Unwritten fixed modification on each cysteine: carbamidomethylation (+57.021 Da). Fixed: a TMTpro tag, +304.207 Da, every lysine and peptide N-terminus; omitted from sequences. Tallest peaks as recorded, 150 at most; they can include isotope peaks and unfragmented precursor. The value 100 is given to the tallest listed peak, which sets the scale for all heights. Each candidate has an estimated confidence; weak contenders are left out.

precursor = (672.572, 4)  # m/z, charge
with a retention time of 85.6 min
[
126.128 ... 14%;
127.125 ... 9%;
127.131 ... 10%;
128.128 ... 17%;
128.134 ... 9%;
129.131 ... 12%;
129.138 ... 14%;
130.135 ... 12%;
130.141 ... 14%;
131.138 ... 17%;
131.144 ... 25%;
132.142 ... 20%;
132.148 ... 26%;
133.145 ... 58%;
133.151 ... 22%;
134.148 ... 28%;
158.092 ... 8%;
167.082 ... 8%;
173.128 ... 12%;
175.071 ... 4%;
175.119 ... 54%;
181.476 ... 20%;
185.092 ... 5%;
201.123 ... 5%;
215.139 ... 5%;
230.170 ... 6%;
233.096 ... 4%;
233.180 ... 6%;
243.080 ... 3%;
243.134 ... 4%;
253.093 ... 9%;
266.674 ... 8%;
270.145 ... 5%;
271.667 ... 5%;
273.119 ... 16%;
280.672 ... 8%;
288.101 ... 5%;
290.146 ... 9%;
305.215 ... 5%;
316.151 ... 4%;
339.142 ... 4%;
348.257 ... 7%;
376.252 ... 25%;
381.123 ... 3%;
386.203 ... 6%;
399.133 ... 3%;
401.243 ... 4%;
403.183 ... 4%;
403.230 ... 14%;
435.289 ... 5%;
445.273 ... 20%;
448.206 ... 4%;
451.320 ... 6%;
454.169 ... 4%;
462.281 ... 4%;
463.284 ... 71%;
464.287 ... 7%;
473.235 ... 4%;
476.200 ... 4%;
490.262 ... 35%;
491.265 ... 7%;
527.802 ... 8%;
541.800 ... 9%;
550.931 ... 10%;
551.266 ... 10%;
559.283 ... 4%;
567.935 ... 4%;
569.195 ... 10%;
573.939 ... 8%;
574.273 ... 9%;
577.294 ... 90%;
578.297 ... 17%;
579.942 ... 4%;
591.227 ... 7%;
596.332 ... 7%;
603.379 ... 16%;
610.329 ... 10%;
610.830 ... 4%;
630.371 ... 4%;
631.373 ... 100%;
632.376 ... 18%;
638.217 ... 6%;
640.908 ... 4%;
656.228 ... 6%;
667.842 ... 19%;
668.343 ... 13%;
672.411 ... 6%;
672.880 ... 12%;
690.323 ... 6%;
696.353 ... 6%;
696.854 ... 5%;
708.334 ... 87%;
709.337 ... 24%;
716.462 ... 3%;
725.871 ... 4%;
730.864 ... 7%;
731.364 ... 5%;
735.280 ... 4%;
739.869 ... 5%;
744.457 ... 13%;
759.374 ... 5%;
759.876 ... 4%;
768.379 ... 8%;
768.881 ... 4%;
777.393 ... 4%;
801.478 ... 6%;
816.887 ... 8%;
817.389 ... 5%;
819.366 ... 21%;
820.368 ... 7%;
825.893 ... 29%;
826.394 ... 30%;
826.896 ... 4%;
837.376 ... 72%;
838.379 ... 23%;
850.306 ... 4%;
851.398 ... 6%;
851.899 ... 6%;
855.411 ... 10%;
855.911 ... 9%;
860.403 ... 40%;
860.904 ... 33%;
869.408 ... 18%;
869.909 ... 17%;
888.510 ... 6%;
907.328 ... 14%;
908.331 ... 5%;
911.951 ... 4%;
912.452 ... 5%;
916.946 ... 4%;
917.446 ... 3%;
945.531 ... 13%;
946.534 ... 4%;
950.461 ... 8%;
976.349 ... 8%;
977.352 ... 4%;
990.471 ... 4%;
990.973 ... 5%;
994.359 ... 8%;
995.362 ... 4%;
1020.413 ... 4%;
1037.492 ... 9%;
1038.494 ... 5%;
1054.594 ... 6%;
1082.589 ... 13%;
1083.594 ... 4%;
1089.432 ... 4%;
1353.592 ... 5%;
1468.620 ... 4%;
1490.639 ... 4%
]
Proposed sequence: ASPALGSGHHDGSGDSLEMSSLDR, probability 99%
Modifications: only the fixed ones
Matched intensity: 84%
Observed mass: 2686.259 Da
Identified fragments: 126.128 is tag reporter, 127.125 is tag reporter, 127.131 is tag reporter, 128.128 is tag reporter, 128.134 is tag reporter, 129.131 is tag reporter, 129.138 is tag reporter, 130.135 is tag reporter, 130.141 is tag reporter, 131.138 is tag reporter, 131.144 is tag reporter, 132.142 is tag reporter, 132.148 is tag reporter, 133.145 is tag reporter, 133.151 is tag reporter, 134.148 is tag reporter, 158.092 is y1-NH3, 167.082 is internal-SP-H2O, 173.128 is internal-SL-CO, 175.071 is internal-SS, 175.119 is y1, 185.092 is internal-SP, 201.123 is internal-SL, 215.139 is internal-LE-CO, 243.134 is internal-LE, 253.093 is internal-HD, 273.119 is y2-NH3, 290.146 is y2, 305.215 is whole tag, 316.151 is internal-DSL, 339.142 is internal-GSGH, 348.257 is a1, 376.252 is b1, 386.203 is y3-NH3, 403.183 is internal-SSLD, 403.230 is y3, 435.289 is a2, 445.273 is b2-H2O, 463.284 is b2, 464.287 is b2 isotope, 473.235 is y4-NH3, 490.262 is y4, 491.265 is y4 isotope, 541.800 is b9 2+, 550.931 is b15 3+, 551.266 is b15 3+ isotope, 559.283 is y5-H2O, 577.294 is y5, 578.297 is y5 isotope, 579.942 is b16 3+, 603.379 is a4, 610.329 is b10 2+, 610.830 is b10 2+ isotope, 631.373 is b4, 632.376 is b4 isotope, 667.842 is b11 2+, 668.343 is b11 2+ isotope, 690.323 is y6-H2O, 696.353 is b12 2+, 696.854 is b12 2+ isotope, 708.334 is y6, 709.337 is y6 isotope, 716.462 is a5, 730.864 is b13-H2O 2+, 731.364 is b13-H2O 2+ isotope, 739.869 is b13 2+, 744.457 is b5, 759.374 is b14-H2O 2+, 759.876 is b14-H2O 2+ isotope, 768.379 is b14 2+, 768.881 is b14 2+ isotope, 801.478 is b6, 816.887 is b15-H2O 2+, 817.389 is b15-H2O 2+ isotope, 819.366 is y7-H2O, 820.368 is y7-H2O isotope, 825.893 is b15 2+, 826.394 is b15 2+ isotope, 826.896 is b15 2+ 2nd isotope, 837.376 is y7, 838.379 is y7 isotope, 860.403 is b16-H2O 2+, 860.904 is b16-H2O 2+ isotope, 869.408 is b16 2+, 869.909 is b16 2+ isotope, 888.510 is b7, 916.946 is b17-H2O 2+, 917.446 is b17-H2O 2+ isotope, 945.531 is b8, 946.534 is b8 isotope, 950.461 is y8, 990.471 is b18 2+, 990.973 is b18 2+ isotope, 1037.492 is y9, 1038.494 is y9 isotope, 1054.594 is a9, 1082.589 is b9, 1083.594 is b9 isotope, 1353.592 is y13, 1468.620 is y14

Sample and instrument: Species in the dataset: Homo sapiens and Mus musculus. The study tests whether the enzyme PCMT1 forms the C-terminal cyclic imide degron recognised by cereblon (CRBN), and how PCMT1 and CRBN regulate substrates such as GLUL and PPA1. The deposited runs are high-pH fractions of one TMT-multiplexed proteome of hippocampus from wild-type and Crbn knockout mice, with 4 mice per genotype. Sample conditions: run type: fraction series; material: hippocampus; tmt channels: wild type and Crbn knockout mice (4 each); fraction: 14. Digestion protease: trypsin. Fragment spectra were generated by HCD and measured on Orbitrap Eclipse.